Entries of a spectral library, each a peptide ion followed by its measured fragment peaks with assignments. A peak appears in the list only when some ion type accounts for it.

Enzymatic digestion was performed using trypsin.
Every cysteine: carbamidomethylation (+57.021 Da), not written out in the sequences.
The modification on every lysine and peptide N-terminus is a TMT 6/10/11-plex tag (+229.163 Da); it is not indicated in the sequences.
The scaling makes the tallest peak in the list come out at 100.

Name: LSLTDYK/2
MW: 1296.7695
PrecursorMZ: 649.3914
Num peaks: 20
136.076 9 imm Y
201.124 4 int(SL)
230.169 100 tag ion
315.258 18 a1
343.252 23 b1
376.275 17 y1
402.288 3 a2
430.284 21 b2
515.370 9 a3
539.339 63 y2
543.373 11 b3
616.422 4 a4
640.383 9 p-H2O(2+)
644.415 16 b4
654.364 12 y3
755.412 34 y4
759.440 60 b5
868.496 16 y5
922.506 5 b6
955.529 44 y6
Conf.: very high, 99%